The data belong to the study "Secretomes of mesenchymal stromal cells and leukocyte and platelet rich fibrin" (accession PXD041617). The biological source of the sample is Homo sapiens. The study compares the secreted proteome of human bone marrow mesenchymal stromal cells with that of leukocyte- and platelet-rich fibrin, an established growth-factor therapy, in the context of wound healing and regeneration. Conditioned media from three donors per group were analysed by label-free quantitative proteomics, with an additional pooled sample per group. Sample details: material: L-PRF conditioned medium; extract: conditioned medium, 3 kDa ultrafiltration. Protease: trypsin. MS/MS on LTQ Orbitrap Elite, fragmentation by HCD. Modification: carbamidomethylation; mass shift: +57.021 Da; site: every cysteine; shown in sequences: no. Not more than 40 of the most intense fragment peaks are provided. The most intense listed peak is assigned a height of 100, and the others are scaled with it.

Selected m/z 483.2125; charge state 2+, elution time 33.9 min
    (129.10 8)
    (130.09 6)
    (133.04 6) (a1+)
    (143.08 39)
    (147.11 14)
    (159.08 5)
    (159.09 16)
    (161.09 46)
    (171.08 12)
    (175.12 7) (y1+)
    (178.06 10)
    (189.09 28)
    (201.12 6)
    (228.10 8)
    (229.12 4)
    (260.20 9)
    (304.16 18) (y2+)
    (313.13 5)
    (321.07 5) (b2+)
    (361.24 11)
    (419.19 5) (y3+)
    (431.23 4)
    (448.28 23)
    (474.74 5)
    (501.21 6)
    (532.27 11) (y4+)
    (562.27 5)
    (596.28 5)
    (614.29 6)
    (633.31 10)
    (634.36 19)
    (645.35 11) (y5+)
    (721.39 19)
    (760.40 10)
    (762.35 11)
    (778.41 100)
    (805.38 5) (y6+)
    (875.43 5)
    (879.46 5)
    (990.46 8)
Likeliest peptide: CCILDER
Confidence in the match: 90%
Other possibilities: nothing close
Formula: C37H64N12O14S2; Calculated monoisotopic mass: 964.4106 Da; Precursor mass error: -0.2 ppm; Bond coverage: 6 of 6; Organism: Homo sapiens; Precursor neutral mass: 964.410 Da; Residues whose order the peaks leave open: none